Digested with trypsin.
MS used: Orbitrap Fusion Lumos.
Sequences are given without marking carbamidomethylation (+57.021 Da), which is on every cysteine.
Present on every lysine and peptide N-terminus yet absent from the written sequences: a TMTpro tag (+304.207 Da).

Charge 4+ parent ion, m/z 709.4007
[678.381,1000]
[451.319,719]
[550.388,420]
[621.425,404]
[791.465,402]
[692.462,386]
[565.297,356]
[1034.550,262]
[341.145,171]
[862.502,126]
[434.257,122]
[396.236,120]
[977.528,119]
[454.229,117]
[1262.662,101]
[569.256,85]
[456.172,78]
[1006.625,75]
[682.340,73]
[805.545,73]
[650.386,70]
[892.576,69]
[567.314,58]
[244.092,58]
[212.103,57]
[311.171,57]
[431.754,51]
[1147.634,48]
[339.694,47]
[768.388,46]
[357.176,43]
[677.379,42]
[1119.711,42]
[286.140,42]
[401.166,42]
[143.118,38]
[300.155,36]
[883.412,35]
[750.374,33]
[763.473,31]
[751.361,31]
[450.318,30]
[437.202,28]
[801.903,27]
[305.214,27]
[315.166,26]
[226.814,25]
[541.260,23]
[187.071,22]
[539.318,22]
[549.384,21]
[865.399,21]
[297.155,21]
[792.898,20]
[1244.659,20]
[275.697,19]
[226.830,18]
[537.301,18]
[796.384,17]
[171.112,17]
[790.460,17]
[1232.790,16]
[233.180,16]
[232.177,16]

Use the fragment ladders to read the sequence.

With a charge of 4+, the precursor at m/z 709.4007 amounts to 2833.574 Da as a neutral molecule.

y series from the C-terminal end, starting value H2O + H+ (19.018):
y1 451.319: +432.301 = K(+304.21)
y2 550.388: +99.069 = V
y3 621.425: +71.037 = A
y4 692.462: +71.037 = A
y5 805.545: +113.083 = L/I
y6 892.576: +87.031 = S
y7 1006.625: +114.049 = N
y8 1119.711: +113.086 = L/I
y9 1232.790: +113.079 = L/I
From the final y ion to the full peptide (MH+): 1601.79 = unidentified residues

Series: b; read from: N-terminus; start: a proton (1.007):
b1 434.257: +433.250 = E with the terminal +304.21
b2 565.297: +131.040 = M
b3 678.381: +113.084 = L/I
b4 791.465: +113.084 = L/I
b5 862.502: +71.037 = A
b6 977.528: +115.026 = D
b7 1034.550: +57.022 = G
b8 1147.634: +113.084 = L/I
b9 1262.662: +115.028 = D

From b 1262.662, y 1232.790 and the neutral mass: 340.14 = unidentified residues

Together the steps give EMLLADGLD[340.14 Da]LLNSLAAVK, with each open stretch written as its mass. Any L could be I.

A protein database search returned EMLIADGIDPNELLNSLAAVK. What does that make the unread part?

The gap of 340.14 is PNE, calculated 340.138.
Calculated mass 2833.576 Da; observed 2833.574 Da.

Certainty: very high
What each peak is:
451.319  y1
550.388  y2
275.697  y2^2+
621.425  y3
692.462  y4
805.545  y5
892.576  y6
1006.625  y7
1119.711  y8
1232.790  y9
434.257  b1
565.297  b2
678.381  b3
791.465  b4
862.502  b5
977.528  b6
1034.550  b7
1147.634  b8
1262.662  b9
1244.659  b9-H2O
537.301  a2
650.386  a3
763.473  a4
143.118  int GI-CO
171.112  int GI
187.071  int AD
212.103  int PN
244.092  int NE
286.140  int DGI
297.155  int LNS-H2O
300.155  int IAD
315.166  int LNS
341.145  int PNE
357.176  int NEL
401.166  int DGID
454.229  int PNEL
456.172  int DPNE
567.314  int PNELL
305.214  whole tag